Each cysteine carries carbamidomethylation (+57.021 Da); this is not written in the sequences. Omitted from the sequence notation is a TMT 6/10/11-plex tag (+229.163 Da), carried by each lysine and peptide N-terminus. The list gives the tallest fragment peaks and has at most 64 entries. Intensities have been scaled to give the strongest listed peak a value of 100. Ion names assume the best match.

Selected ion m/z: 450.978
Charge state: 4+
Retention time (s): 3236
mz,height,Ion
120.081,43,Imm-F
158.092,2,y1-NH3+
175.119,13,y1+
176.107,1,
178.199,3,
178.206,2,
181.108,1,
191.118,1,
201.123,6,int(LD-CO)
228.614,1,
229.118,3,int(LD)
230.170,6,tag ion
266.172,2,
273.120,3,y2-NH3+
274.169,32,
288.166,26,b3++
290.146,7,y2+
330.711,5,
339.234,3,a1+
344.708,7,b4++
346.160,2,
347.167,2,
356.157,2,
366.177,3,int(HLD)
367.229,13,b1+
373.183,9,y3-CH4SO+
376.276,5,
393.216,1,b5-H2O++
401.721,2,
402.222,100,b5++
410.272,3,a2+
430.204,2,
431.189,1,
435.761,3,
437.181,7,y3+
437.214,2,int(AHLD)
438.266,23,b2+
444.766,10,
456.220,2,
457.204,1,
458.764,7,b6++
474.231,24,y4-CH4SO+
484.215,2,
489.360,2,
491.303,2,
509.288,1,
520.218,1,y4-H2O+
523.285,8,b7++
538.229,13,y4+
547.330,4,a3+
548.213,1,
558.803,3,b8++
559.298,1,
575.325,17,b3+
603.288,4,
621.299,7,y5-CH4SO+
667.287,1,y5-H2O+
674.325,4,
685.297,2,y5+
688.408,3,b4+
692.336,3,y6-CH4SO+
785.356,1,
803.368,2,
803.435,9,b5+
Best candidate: HAHLDIEAFTM(+15.99)DR 0.99
Monoisotopic mass: 1799.8828 Da
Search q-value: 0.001
Protein's organism: Mus musculus
Precursor neutral mass: 1799.883 Da
Peptide ends: one end was not made by the enzyme

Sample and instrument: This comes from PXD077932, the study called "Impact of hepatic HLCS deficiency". The material is from Mus musculus. Sample details: run type: fraction series; material: liver; genotype: Hlcs floxed; time: 24 h fasted; tmt mix: eGFP-injected control and iCre-injected Hlcs liver knockout; fraction: 15. The proteins had been digested by trypsin. Fragmentation: HCD; instrument: Orbitrap Fusion Lumos.